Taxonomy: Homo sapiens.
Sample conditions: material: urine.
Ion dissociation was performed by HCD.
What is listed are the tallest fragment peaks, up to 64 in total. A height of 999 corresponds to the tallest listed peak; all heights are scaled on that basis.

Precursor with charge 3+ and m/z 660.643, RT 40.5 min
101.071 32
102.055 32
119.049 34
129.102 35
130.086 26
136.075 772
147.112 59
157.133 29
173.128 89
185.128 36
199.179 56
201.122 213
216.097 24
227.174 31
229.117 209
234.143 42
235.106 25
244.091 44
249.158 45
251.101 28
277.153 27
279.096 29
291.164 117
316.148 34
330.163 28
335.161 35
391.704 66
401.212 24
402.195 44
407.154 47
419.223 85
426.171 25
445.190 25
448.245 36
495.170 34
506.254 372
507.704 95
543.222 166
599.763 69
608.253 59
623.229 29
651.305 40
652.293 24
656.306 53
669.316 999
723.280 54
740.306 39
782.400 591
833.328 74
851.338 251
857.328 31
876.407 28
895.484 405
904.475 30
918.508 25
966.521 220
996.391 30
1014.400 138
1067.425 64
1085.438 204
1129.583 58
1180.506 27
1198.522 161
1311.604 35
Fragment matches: 147.11 is y1+ +K | 234.14 is y2+ +S | 291.16 is y3+ +G | 419.22 is y4+ +Q | 506.25 is y5+ +S | 669.32 is y6+ +Y | 335.16 is y6++ | 782.40 is y7+ +L | 391.70 is y7++ | 895.48 is y8+ +L | 448.25 is y8++ | 966.52 is y9+ +A | 1129.58 is y10+ +Y | 876.41 is y15++ | 229.12 is b2+ +VE | 330.16 is b3+ +T | 445.19 is b4+ +D | 608.25 is b5+ +Y | 723.28 is b6+ +D | 851.34 is b7+ +Q | 1014.40 is b8+ +Y | 1085.44 is b9+ +A | 1198.52 is b10+ +L | 1311.60 is b11+ +L | 129.10 is y1-H2O+ | 130.09 is y1-NH3+ | 401.21 is y4-H2O+ | 402.20 is y4-NH3+ | 651.31 is y6-H2O+ | 652.29 is y6-NH3+ | 833.33 is b7-H2O+ | 996.39 is b8-H2O+ | 1067.43 is b9-H2O+ | 1180.51 is b10-H2O+ | 201.12 is a2+ | 157.13 is int(AL-CO) | 185.13 is int(AL) | 199.18 is int(LL-CO) | 216.10 is int(SQ) | 227.17 is int(LL) | 235.11 is int(YA) | 244.09 is int(DQ) | 249.16 is int(LY-CO) | 251.10 is int(YS) | 277.15 is int(LY) | 279.10 is int(DY) | 407.15 is int(YDQ) | 495.17 is int(TDYD) | 101.07 is imm(Q) | 102.06 is imm(E) | 136.08 is imm(Y)
Likeliest peptide: VETDYDQYALLYSQGSK [very high]
Elemental formula: C88H130N20O32
Calculated monoisotopic mass: 1978.9160 Da
Cleavages seen: 15 of 16
Species: Homo sapiens